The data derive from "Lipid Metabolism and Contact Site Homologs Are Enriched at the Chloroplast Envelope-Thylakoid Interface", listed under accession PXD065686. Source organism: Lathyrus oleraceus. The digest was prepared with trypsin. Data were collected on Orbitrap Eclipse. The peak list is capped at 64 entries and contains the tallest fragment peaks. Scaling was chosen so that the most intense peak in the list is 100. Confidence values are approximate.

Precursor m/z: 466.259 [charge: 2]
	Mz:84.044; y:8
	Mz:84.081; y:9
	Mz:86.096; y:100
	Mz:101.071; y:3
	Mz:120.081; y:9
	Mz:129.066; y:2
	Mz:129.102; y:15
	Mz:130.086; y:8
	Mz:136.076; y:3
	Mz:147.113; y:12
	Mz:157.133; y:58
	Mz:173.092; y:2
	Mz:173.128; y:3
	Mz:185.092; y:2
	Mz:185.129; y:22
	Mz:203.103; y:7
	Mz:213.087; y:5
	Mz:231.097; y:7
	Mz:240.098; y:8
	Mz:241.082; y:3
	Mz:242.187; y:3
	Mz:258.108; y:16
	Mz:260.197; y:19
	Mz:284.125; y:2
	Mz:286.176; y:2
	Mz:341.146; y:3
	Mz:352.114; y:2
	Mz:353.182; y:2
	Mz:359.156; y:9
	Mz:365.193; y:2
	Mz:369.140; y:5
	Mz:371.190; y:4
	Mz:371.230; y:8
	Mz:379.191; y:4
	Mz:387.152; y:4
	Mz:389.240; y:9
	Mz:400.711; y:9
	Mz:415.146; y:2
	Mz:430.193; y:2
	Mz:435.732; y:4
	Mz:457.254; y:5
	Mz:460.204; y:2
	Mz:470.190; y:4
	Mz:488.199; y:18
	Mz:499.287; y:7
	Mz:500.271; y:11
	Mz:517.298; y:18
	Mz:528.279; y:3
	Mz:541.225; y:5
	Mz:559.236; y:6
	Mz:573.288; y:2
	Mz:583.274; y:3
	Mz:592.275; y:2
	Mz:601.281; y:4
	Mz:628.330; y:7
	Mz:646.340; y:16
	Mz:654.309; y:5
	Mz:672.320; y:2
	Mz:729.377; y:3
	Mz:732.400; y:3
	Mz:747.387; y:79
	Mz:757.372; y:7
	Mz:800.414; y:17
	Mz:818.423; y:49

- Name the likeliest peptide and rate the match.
  1) LATEQELK 99%

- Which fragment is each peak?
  {"y1": 147.113, "y2": 260.197, "y3": 389.240, "y4": 517.298, "y5": 646.340, "y6": 747.387, "y7": 818.423, "b2": 185.129, "b3": 286.176, "b6": 672.320, "y1-H2O": 129.102, "y1-NH3": 130.086, "y2-H2O": 242.187, "y3-H2O": 371.230, "y4-H2O": 499.287, "y4-NH3": 500.271, "y5-H2O": 628.330, "y6-H2O": 729.377, "y6-H2O 2+": 365.193, "y7-H2O": 800.414, "y7-H2O 2+": 400.711, "b6-H2O": 654.309, "a2": 157.133, "parent-H2O 2+": 457.254, "internal AT": 173.092, "internal TE-CO": 203.103, "internal TE-H2O": 213.087, "internal TE": 231.097, "internal EQ-H2O": 240.098, "internal EQ": 258.108, "internal TEQ-H2O": 341.146, "internal QEL-H2O": 353.182, "internal TEQ": 359.156, "internal EQE-H2O": 369.140, "internal QEL": 371.190, "internal EQE": 387.152, "internal ATEQ": 430.193, "internal TEQE": 488.199, "immonium E-H2O": 84.044, "immonium K-NH3": 84.081, "immonium L/I": 86.096, "immonium Q": 101.071}

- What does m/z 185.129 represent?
  The peak at m/z 185.129 belongs to b2, i.e. the first 2 residues (LA), charge 1+.

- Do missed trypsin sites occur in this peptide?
  The peptide contains none.

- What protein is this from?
  Pyruvate dehydrogenase E1 component subunit alpha (KIW84_045578, A0A9D4XLG9, Pisum sativum), residues 365 to 372.

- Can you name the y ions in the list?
  y1, y2, y3, y4, y5, y6 and y7.